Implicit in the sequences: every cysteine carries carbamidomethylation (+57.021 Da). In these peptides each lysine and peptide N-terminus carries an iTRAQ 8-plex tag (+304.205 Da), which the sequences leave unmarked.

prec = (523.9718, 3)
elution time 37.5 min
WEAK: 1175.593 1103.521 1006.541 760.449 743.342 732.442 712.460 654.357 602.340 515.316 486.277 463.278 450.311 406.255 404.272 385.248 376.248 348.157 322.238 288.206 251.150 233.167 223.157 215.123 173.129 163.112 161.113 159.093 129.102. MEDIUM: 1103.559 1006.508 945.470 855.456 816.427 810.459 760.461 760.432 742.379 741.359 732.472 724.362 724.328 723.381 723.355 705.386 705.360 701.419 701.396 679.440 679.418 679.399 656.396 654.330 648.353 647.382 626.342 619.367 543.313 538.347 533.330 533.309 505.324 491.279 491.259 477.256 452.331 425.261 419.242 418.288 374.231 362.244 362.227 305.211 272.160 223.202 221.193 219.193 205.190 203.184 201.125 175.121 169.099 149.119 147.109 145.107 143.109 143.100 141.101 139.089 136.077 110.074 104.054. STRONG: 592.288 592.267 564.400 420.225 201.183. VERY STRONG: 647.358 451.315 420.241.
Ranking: {"DLNLMDLK": "low, 50%", "DLNLMDIK": "low, 50%"}
Leucine and isoleucine cannot be told apart here.
Assignments (best match):
- imm(M), 104.054
- whole tag, 305.211
- b1, 420.241
- y1, 451.315
- a2, 505.324
- b2-18, 515.316
- b2, 533.330
- y2, 564.400
- a3, 619.367
- b3, 647.358
- y3, 679.440
- b4, 760.449
- y4, 810.459
- b6, 1006.508

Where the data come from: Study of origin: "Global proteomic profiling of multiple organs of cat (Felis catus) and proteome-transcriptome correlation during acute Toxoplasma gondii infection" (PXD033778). Derived from Felis catus. Experimental condition: time: 7 days post-infection. Peptides were produced with trypsin as the protease. Instrument for these spectra: TripleTOF 5600.